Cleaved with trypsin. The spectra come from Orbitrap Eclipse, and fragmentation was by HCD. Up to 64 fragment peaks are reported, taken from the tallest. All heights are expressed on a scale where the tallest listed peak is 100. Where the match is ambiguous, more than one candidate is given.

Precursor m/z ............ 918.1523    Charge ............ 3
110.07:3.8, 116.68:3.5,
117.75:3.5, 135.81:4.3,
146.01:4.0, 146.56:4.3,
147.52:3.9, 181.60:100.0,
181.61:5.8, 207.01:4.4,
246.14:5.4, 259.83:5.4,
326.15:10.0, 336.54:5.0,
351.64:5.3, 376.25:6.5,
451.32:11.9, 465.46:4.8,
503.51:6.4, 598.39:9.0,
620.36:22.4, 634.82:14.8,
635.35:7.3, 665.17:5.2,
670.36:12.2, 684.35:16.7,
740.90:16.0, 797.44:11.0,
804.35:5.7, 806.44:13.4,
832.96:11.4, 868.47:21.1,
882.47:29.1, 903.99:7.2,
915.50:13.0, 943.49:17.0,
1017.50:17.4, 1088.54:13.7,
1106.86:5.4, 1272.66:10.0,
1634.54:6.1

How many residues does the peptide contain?
19 amino acid residues.

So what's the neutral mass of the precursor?
2751.435 Da, the result of (m/z minus 1.00728) times 3.

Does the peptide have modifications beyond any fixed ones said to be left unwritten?
Yes, it is modified: a TMTpro tag on the N-terminus, carbamidomethylation on C16 and a TMTpro tag on K19.

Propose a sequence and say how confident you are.
[+304.2071]-SLDWHPNNVLLAAGSC[+57.0215]DFK[+304.2071] (prob. 0.99)

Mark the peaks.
{"y1": 451.32, "y2": 598.39, "y6": 1017.50, "y7": 1088.54, "y9": 1272.66, "b3": 620.36, "b4": 806.44, "b5": 943.49, "b8²⁺": 634.82, "b9²⁺": 684.35, "b10²⁺": 740.90, "b11²⁺": 797.44, "b12²⁺": 832.96, "b13²⁺": 868.47, "a5": 915.50, "int. PNN": 326.15, "H immonium": 110.07}

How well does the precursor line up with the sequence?
The m/z should be 918.1506 in theory, so the error is +1.9 ppm.

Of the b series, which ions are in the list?
b3, b4, b5, b8, b9, b10, b11, b12 and b13.